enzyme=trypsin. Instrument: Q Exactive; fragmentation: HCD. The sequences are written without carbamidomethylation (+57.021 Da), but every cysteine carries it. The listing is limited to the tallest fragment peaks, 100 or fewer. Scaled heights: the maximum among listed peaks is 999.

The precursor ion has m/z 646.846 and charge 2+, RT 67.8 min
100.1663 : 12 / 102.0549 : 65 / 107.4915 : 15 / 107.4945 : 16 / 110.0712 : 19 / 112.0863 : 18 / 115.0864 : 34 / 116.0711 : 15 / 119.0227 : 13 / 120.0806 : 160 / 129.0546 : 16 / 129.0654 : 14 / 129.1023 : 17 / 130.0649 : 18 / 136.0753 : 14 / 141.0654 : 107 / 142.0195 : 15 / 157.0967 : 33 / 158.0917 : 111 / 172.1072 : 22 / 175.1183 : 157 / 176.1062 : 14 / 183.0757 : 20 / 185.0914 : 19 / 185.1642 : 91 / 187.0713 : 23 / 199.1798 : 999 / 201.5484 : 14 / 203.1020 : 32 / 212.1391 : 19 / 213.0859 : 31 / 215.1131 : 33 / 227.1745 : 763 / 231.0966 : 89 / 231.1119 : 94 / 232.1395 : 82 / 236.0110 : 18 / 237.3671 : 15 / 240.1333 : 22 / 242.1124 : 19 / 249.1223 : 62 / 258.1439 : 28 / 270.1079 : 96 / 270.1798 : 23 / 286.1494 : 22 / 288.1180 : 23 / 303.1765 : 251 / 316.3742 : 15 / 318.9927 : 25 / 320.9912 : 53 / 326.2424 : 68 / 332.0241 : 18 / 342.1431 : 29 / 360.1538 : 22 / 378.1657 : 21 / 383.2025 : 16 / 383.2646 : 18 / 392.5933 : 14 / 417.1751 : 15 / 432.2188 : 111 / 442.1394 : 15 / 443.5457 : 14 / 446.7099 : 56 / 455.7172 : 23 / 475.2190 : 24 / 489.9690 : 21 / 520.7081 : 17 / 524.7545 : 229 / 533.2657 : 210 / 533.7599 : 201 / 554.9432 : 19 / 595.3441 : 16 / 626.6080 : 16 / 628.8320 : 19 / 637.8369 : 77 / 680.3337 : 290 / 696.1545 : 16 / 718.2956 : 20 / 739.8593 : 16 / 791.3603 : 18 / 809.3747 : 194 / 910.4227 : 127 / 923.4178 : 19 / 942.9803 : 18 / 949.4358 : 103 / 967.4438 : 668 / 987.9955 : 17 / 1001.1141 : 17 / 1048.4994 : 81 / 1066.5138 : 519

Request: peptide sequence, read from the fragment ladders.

The precursor, m/z 646.846 with charge state 2+, has neutral mass 1291.677 Da.

y-ion ladder, read starting at the C-terminus, from H2O plus a proton (19.018):
y1 175.1183: +156.1005 = R
y2 232.1395: +57.0212 = G
y3 303.1765: +71.0370 = A
y4 432.2188: +129.0423 = E
y5 533.2657: +101.0469 = T
y6 680.3337: +147.0680 = F
y7 809.3747: +129.0410 = E
y8 910.4227: +101.0480 = T
y9 967.4438: +57.0211 = G
y10 1066.5138: +99.0700 = V
Gap from the last y ion to MH+: 226.17 = a gap consistent with L/I + L/I

Series: b; read from: N-terminus; start: a proton (1.007):
b2 227.1745: +226.1672 = a gap consistent with L/I + L/I
b3 326.2424: +99.0679 = V
b4 383.2646: +57.0222 = G

Together the steps give [226.1672 Da]VGTEFTEAGR, with each open stretch written as its mass.

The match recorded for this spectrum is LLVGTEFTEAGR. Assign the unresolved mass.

- LL: calculated 226.168, observed 226.1672
Calculated mass 1291.677 Da; observed 1291.677 Da.

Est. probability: 99%
Labelled peaks: immonium E = 102.0549; immonium R-NH3 = 112.0863; immonium F = 120.0806; int. AG = 129.0654; int. VG-CO = 129.1023; int. VG = 157.0967; y1-NH3 = 158.0917; y1 = 175.1183; a2 = 199.1798; int. TE-CO = 203.1020; int. TE-H2O = 213.0859; y2-NH3 = 215.1131; b2 = 227.1745; int. TE = 231.0966; int. FT-H2O = 231.1119; y2 = 232.1395; int. VGT-H2O = 240.1333; int. FT = 249.1223; int. VGT = 258.1439; int. GTE-H2O = 270.1079; int. LVG = 270.1798; y3-NH3 = 286.1494; int. GTE = 288.1180; y3 = 303.1765; b3 = 326.2424; int. TEF-H2O = 360.1538; int. TEF = 378.1657; b4 = 383.2646; y4 = 432.2188; y8-H2O 2+ = 446.7099; y8 2+ = 455.7172; y9-H2O 2+ = 475.2190; y10-H2O 2+ = 524.7545; y5 = 533.2657; y10 2+ = 533.7599; b6-H2O = 595.3441; p-H2O 2+ = 637.8369; y6 = 680.3337; y7-H2O = 791.3603; y7 = 809.3747; y8 = 910.4227; y9-H2O = 949.4358; y9 = 967.4438; y10-H2O = 1048.4994; y10 = 1066.5138